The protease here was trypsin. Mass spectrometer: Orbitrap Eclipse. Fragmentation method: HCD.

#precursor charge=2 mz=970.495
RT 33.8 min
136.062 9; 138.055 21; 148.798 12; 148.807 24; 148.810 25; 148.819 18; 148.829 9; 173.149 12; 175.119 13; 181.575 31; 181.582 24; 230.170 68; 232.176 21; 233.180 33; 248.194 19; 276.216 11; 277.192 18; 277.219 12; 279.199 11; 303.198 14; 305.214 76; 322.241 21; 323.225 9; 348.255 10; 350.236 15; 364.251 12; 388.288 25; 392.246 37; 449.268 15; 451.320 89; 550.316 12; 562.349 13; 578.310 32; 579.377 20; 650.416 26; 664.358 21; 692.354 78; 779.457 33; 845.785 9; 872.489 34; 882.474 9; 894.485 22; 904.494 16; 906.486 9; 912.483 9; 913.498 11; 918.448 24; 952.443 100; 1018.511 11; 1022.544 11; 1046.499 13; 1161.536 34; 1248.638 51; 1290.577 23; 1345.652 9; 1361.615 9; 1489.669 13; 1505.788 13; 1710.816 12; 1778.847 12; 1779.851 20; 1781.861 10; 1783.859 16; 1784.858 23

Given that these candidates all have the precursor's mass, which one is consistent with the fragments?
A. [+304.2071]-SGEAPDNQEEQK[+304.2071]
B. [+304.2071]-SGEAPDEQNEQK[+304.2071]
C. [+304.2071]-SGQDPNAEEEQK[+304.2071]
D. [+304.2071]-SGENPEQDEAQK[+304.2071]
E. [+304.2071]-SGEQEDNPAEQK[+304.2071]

Candidate D. b and y ion matches: 7 for A, 7 for B, 8 for C, 17 for D and 9 for E.

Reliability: 0.99
Ions assigned: y1 451.320 | y2 579.377 | y3 650.416 | y4 779.457 | y5 894.485 | y6 1022.544 | y8 1248.638 | b1 392.246 | b2 449.268 | b3 578.310 | b4 692.354 | b6 918.448 | b7 1046.499 | b8 1161.536 | b9 1290.577 | b10 1361.615 | b11 1489.669 | y2-17 562.349 | y9-17 1345.652 | a1 364.251 | a3 550.316 | a4 664.358 | a7 1018.511 | intact tag 305.214